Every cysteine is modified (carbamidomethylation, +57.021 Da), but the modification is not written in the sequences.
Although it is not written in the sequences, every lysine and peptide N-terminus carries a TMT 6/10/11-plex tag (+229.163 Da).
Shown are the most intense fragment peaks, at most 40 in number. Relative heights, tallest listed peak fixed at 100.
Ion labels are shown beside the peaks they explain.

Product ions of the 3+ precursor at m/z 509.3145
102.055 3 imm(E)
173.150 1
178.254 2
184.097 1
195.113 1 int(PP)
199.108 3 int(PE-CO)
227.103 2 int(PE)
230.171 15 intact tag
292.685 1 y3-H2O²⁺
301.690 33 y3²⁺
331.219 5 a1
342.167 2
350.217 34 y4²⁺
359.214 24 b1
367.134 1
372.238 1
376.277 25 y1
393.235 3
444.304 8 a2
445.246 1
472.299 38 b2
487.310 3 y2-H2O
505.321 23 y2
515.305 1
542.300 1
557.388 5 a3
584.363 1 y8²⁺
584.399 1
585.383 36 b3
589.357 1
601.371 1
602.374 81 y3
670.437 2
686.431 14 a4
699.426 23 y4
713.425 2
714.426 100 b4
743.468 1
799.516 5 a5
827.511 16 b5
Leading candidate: EIIELPPEK
Estimated probability: 99%
Molecular formula: C65[13C]8H122N12[15N]2O20; Theoretical neutral mass: 1524.9169 Da; Precursor error: +3.1 ppm; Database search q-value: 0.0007; Source protein: Electron-transferring-flavoprotein dehydrogenase (Dhaf_2774, B8FX79); Measured neutral mass: 1524.922 Da

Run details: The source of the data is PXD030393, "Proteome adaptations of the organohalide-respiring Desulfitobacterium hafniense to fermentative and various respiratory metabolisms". Species sampled: Desulfitobacterium hafniense DCB-2. The sample: strain: DCB-2; material: cells; extract: OFF-Gel peptide fraction; fraction: 01. Enzymatic digestion was performed using trypsin. The instrument in this experiment was Orbitrap Fusion Lumos; ions were fragmented by HCD.